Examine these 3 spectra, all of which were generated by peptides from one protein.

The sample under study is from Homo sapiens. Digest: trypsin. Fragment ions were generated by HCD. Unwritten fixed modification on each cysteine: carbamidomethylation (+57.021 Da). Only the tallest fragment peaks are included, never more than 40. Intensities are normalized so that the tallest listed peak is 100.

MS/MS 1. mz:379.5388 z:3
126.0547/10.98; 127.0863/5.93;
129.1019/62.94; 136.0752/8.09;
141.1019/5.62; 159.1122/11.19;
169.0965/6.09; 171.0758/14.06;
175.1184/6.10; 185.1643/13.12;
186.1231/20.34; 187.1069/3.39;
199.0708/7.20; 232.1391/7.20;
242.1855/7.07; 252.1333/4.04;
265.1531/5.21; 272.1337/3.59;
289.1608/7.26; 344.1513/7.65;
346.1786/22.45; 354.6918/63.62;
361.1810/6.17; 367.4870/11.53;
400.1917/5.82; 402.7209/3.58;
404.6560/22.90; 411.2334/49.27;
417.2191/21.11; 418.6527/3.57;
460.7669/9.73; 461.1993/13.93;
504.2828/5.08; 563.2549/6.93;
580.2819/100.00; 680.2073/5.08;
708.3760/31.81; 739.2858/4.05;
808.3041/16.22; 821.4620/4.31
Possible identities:
1. ESVIKYQNR [99%]
Explained peaks: imm. Y (136.0752), internal-SV-CO (159.1122), internal-SV-H2O (169.0965), y1 (175.1184), internal-SV (187.1069), b2-H2O (199.0708), internal-IK (242.1855), y2-NH3 (272.1337), y2 (289.1608), y5-NH3(2+) (346.1786), y5(2+) (354.6918), y3-NH3 (400.1917), y6-NH3(2+) (402.7209), y6(2+) (411.2334), y3 (417.2191), y7(2+) (460.7669), y8(2+) (504.2828), y4-NH3 (563.2549), y4 (580.2819), y5 (708.3760), y6 (821.4620)

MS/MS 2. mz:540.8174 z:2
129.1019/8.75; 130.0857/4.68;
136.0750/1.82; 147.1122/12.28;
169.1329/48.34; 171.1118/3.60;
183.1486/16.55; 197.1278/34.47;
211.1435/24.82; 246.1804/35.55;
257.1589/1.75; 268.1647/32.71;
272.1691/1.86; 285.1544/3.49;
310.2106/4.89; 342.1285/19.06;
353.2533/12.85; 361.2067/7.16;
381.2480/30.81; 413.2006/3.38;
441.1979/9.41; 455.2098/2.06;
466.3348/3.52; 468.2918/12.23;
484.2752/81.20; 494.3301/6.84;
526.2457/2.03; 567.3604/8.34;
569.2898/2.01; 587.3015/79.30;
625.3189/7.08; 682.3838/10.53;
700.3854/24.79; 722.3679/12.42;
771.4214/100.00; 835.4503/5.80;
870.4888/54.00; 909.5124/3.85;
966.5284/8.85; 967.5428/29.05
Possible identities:
1. IPVALPEN(+0.98)VK [99%]
Explained peaks: y1-H2O (129.1019), y1-NH3 (130.0857), y1 (147.1122), internal-PV-CO (169.1329), internal-VA (171.1118), a2 (183.1486), internal-PV (197.1278), b2 (211.1435), y2 (246.1804), internal-PVA (268.1647), b3 (310.2106), internal-PEN(+0.98) (342.1285), a4 (353.2533), y3 (361.2067), b4 (381.2480), internal-PEN(+0.98)V (441.1979), internal-LPEN(+0.98) (455.2098), a5 (466.3348), y9(2+) (484.2752), b5 (494.3301), y5-H2O (569.2898), y5 (587.3015), y6 (700.3854), y7 (771.4214), b8 (835.4503), y8 (870.4888), y9 (967.5428)

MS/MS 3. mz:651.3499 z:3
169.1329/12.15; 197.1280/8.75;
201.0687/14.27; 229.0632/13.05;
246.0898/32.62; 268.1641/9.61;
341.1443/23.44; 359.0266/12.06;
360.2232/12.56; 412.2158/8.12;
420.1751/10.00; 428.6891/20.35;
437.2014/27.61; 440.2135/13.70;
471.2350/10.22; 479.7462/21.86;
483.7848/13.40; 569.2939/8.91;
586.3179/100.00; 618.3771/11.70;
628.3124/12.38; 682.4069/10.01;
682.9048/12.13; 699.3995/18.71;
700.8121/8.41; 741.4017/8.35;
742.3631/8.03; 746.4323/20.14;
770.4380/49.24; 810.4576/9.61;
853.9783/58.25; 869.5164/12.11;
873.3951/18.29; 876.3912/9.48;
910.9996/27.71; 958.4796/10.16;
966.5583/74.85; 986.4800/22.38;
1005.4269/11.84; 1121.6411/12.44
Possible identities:
1. MNSQQQRIPVALPENVK [99%]
Explained peaks: internal-PV-CO (169.1329), internal-PV (197.1280), b2-NH3 (229.0632), b2 (246.0898), internal-PVA (268.1641), internal-PEN (341.1443), y3 (360.2232), b7-NH3(2+) (428.6891), b7(2+) (437.2014), internal-PENV (440.2135), y9(2+) (483.7848), y5-NH3 (569.2939), y5 (586.3179), y11(2+) (618.3771), y12(2+) (682.4069), y12(2+) iso1 (682.9048), y6 (699.3995), y13(2+) (746.4323), y7 (770.4380), y14(2+) (810.4576), y15(2+) (853.9783), b7 (873.3951), y16(2+) (910.9996), a8 (958.4796), y9 (966.5583), b8 (986.4800)

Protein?
MORC family CW-type zinc finger protein 1 (MORC1, Q86VD1).

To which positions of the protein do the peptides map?
ESVIKYQNR (553-561), MNSQQQRIPVALPENVK (649-665), IPVALPENVK (656-665).

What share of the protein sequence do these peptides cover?
3% of the protein: 26 of 984 residues.